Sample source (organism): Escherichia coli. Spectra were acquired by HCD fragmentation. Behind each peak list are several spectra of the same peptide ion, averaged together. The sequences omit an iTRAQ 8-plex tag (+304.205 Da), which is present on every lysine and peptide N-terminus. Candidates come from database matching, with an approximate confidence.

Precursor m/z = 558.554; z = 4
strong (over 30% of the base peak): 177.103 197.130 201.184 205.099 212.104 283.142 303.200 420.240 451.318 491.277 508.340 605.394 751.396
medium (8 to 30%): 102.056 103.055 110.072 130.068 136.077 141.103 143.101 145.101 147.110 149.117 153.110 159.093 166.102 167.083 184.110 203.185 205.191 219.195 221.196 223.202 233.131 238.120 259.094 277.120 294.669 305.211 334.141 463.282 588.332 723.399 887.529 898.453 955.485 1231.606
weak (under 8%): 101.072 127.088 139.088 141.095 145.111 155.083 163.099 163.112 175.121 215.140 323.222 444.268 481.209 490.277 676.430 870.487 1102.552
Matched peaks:
451.32	y1 +K
508.34	y2 +G
605.39	y3 +P
303.20	y3 2+
676.43	y4 +A
887.53	y6 +PN
444.27	y6 2+
420.24	b1 +D
491.28	b2 +A
588.33	b3 +P
751.40	b4 +Y
898.45	b5 +F
955.49	b6 +G
1102.55	b7 +F
1231.61	b8 +E
463.28	a2
723.40	a4
127.09	PG-CO internal
155.08	PG internal
177.10	FG-CO internal
184.11	PN-CO internal
205.10	FG internal
212.10	PN internal
277.12	FE internal
283.14	PNA internal
334.14	GFE internal
481.21	FGFE internal
102.06	imm E
136.08	imm Y
305.21	tag ion
Peptide call: DAPYFGFEIPNAPGK - 99%
PTMs: only the fixed ones; Chemical formula: C91[13C]14H155N23[15N]2O28; Theoretical neutral mass: 2230.1884 Da; Explained intensity: 67%; Backbone bonds with an ion: 13 of 14; Protein match: Methionine--tRNA ligase (metG, P00959); Position in protein: 235-249; Species: Escherichia coli; Residues the ladder does not order: P10-N11